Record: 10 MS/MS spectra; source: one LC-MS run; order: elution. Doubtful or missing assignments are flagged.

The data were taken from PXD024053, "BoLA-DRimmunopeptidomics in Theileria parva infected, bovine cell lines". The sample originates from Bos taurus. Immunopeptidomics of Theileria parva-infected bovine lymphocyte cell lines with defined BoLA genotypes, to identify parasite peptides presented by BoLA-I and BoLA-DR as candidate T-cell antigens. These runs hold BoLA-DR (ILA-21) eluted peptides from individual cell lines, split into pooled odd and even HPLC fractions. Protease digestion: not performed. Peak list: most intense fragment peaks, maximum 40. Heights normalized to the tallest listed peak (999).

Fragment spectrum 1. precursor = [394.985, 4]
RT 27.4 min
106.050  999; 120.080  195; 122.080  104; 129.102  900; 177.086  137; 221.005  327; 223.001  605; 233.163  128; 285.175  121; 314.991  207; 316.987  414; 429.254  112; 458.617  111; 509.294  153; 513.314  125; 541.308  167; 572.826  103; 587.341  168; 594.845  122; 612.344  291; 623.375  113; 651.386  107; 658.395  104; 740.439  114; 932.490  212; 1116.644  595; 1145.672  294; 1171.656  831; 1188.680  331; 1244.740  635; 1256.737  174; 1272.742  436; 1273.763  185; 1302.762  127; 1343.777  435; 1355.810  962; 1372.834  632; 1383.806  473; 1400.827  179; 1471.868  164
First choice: KKFLNTKDGRLVAS, probability 90%
Ion assignments:
y_1+ +S: 106.05
y_2+ +A: 177.09
b_2++ +KK: 129.10
b_10+: 1188.68
b_10++: 594.85
b_11++ +L: 651.39
b_12+ +V: 1400.83
b_13+ +A: 1471.87
b_10-NH3+: 1171.66
b_12-NH3+: 1383.81
a_12+: 1372.83
imm F: 120.08

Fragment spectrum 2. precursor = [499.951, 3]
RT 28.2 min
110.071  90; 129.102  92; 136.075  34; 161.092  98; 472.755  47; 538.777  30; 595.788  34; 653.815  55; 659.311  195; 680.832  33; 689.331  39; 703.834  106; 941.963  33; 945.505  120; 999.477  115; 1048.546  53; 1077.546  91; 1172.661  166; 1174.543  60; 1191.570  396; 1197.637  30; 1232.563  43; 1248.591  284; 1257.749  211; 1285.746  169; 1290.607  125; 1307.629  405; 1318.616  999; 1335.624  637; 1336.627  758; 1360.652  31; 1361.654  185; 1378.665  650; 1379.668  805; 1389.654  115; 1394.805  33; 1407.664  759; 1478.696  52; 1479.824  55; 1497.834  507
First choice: RRNKFVLSGNLHG, probability 60%
Ion assignments:
b_10+: 1172.66
b_11+ +L: 1285.75
a_11+: 1257.75
parent+: 1497.83
imm H: 110.07

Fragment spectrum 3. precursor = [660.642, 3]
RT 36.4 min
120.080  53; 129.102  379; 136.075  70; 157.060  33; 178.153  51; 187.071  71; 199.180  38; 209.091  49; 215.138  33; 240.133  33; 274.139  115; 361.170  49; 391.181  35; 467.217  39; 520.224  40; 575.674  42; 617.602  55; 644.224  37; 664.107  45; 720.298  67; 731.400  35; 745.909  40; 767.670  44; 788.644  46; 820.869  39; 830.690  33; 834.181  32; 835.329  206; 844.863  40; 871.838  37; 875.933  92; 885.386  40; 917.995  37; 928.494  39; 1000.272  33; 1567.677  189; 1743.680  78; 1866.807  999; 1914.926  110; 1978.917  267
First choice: IPEDKYTAQVDAEEKED, probability 90%
Ion assignments:
y_3+ +KED: 391.18
y_4+ +E: 520.22
y_6+ +AE: 720.30
y_7+ +D: 835.33
y_14++: 820.87
y_15++ +E: 885.39
y_16+ +P: 1866.81
imm Y: 136.08

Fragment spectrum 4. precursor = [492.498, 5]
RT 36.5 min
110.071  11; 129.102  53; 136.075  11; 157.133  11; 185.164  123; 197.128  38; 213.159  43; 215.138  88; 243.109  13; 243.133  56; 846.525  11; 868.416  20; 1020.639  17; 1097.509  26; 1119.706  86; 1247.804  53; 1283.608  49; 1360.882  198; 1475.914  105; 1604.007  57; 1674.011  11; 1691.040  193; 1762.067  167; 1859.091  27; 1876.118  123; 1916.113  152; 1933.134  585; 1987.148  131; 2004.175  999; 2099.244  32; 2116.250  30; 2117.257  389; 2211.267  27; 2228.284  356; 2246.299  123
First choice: VLELAGNASKDLKVKRITPRHL, probability 99%
Ion assignments:
y_8+: 1020.64
y_9+ +V: 1119.71
y_10+ +K: 1247.80
y_11+ +L: 1360.88
y_12+ +D: 1475.91
y_13+ +K: 1604.01
y_14+ +S: 1691.04
y_15+ +A: 1762.07
y_16+ +N: 1876.12
y_17+ +G: 1933.13
y_18+ +A: 2004.18
y_19+ +L: 2117.26
y_20+ +E: 2246.30
b_2+ +VL: 213.16
y_14-NH3+: 1674.01
y_16-NH3+: 1859.09
y_17-NH3+: 1916.11
y_18-NH3+: 1987.15
y_19-H2O+: 2099.24
y_20-H2O+: 2228.28
a_2+: 185.16
int. IT-H2O: 197.13
int. IT: 215.14
int. AGN: 243.11
int. LE: 243.13
imm H: 110.07

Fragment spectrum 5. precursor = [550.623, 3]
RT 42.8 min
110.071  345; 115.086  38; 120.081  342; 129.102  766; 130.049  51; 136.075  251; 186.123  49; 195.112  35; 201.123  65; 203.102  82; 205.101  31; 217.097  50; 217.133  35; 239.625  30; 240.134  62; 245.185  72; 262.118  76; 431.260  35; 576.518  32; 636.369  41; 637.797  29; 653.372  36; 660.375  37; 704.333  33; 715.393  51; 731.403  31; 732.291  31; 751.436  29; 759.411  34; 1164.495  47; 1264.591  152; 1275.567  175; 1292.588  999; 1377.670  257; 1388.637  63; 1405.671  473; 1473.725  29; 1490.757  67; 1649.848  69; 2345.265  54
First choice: KDEFTYEKGGHIIL, probability 60%
Ion assignments:
y_2+ +IL: 245.19
b_11+: 1292.59
b_12+ +I: 1405.67
b_11-NH3+: 1275.57
b_11-H2O++: 637.80
b_12-NH3+: 1388.64
a_11+: 1264.59
parent+: 1649.85
int. KG: 186.12
imm H: 110.07
imm F: 120.08
imm Y: 136.08

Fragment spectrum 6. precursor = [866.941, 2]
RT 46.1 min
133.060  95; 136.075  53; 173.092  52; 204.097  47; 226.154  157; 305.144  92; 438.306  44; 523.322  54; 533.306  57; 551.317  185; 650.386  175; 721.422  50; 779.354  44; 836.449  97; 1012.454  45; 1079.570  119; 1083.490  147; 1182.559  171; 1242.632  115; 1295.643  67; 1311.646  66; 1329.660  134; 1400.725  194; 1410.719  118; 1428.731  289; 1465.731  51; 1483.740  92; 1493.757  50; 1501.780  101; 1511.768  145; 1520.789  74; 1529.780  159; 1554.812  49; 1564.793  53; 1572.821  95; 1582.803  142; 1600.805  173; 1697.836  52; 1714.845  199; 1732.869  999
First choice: [-17.0265]-QTPKIVADKDYSVTAN, probability 99%
Ion assignments:
y_1+ +N: 133.06
y_2+ +A: 204.10
y_3+ +T: 305.14
y_9+: 1012.45
y_10+ +A: 1083.49
y_11+ +V: 1182.56
y_12+ +I: 1295.64
y_14+ +PK: 1520.79
b_5+: 551.32
b_6+ +V: 650.39
b_7+ +A: 721.42
b_8+ +D: 836.45
b_10+ +KD: 1079.57
b_11+ +Y: 1242.63
b_12+ +S: 1329.66
b_13+ +V: 1428.73
b_14+ +T: 1529.78
b_15+ +A: 1600.81
b_5-H2O+: 533.31
b_12-H2O+: 1311.65
b_13-H2O+: 1410.72
b_14-H2O+: 1511.77
b_15-H2O+: 1582.80
a_5+: 523.32
a_14+: 1501.78
a_15+: 1572.82
parent+: 1732.87
int. TA: 173.09
int. PK: 226.15
int. PKIV: 438.31
imm Y: 136.08

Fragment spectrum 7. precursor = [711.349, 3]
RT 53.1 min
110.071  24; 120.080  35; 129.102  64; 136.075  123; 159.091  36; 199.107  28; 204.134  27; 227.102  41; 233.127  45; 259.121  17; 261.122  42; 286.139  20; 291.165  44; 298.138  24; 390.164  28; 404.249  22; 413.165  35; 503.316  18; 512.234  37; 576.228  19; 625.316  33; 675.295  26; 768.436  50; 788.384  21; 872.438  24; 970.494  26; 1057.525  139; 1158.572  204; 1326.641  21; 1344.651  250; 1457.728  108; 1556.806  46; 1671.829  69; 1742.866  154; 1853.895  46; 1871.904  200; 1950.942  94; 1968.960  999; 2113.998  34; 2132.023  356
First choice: YPEADVIWTSSDHQVLSGK, probability 99%
Ion assignments:
y_2+ +GK: 204.13
y_3+ +S: 291.17
y_4+ +L: 404.25
y_5+ +V: 503.32
y_7+ +HQ: 768.44
y_9+ +SD: 970.49
y_10+ +S: 1057.53
y_11+ +T: 1158.57
y_12+ +W: 1344.65
y_13+ +I: 1457.73
y_14+ +V: 1556.81
y_15+ +D: 1671.83
y_16+ +A: 1742.87
y_17+ +E: 1871.90
y_18+ +P: 1968.96
b_2+ +YP: 261.12
b_3+ +E: 390.16
b_5+ +AD: 576.23
b_6+ +V: 675.30
b_7+ +I: 788.38
y_1-H2O+: 129.10
y_12-H2O+: 1326.64
y_17-H2O+: 1853.90
y_18-H2O+: 1950.94
a_2+: 233.13
parent+: 2132.02
int. PE-CO: 199.11
int. PE: 227.10
int. ADV: 286.14
int. PEA: 298.14
int. PEAD: 413.17
int. PEADV: 512.23
int. PEADVI: 625.32
imm H: 110.07
imm Y: 136.08
imm W: 159.09

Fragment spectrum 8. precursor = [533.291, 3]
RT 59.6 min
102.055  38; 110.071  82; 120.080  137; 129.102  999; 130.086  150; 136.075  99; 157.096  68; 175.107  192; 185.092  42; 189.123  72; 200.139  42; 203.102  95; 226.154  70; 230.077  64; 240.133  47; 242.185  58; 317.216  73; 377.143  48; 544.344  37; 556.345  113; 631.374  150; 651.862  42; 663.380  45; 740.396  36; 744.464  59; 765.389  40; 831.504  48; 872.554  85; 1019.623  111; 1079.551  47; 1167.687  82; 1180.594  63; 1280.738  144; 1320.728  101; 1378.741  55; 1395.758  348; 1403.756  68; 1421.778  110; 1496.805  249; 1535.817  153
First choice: TTDNFFKISNLKLG, probability 99%
Ion assignments:
y_2+ +LG: 189.12
y_3+ +K: 317.22
y_5+ +NL: 544.34
y_6+ +S: 631.37
y_7+ +I: 744.46
y_8+ +K: 872.55
y_9+ +F: 1019.62
y_11+ +NF: 1280.74
y_12+ +D: 1395.76
y_13+ +T: 1496.81
b_2+ +TT: 203.10
y_12-NH3+: 1378.74
y_13-NH3++: 740.40
b_2-H2O+: 185.09
a_2+: 175.11
int. DN: 230.08
int. KI: 242.19
int. DNF: 377.14
imm F: 120.08

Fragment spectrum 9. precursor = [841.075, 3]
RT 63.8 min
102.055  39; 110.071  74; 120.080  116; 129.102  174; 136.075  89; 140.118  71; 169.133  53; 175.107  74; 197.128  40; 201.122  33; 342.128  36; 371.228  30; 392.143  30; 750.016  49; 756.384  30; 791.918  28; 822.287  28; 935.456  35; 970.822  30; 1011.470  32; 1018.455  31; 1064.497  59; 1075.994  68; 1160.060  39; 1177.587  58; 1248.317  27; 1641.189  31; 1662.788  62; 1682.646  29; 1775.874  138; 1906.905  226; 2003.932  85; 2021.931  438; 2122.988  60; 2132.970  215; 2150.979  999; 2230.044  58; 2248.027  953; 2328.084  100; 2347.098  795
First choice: GPSSDKALTFMKDHFLMDEPVVG, probability 90%
Ion assignments:
y_2+ +VG: 175.11
y_4+ +PV: 371.23
b_8+: 756.38
b_15+: 1662.79
b_16+ +L: 1775.87
b_17+ +M: 1906.91
b_18+ +D: 2021.93
b_18++: 1011.47
b_19+ +E: 2150.98
b_19++: 1075.99
b_20+ +P: 2248.03
b_21+ +V: 2347.10
b_18-H2O+: 2003.93
b_19-H2O+: 2132.97
b_20-H2O+: 2230.04
a_19+: 2122.99
int. PV-CO: 169.13
int. PV: 197.13
int. DEP: 342.13
imm E: 102.06
imm H: 110.07
imm F: 120.08

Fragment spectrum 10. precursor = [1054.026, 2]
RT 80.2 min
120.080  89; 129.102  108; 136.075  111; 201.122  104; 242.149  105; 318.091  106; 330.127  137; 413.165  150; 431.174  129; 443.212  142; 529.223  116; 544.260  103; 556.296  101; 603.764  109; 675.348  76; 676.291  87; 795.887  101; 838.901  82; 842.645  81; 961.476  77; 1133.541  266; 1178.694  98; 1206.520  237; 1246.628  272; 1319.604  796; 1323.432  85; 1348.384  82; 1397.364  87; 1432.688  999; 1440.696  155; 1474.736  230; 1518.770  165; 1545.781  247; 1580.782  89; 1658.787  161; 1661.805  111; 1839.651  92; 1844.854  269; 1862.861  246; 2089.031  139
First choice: ADPSGTFGKETDLLLDDSLL, probability 90%
Ion assignments:
y_6+: 675.35
y_11+: 1246.63
b_6+: 529.22
b_7+ +F: 676.29
b_12+: 1206.52
b_12++: 603.76
b_13+ +L: 1319.60
b_14+ +L: 1432.69
b_15+ +L: 1545.78
b_18+ +DDS: 1862.86
y_5-H2O+: 544.26
b_18-H2O+: 1844.85
int. SL: 201.12
int. DDS: 318.09
int. LDDS: 431.17
imm F: 120.08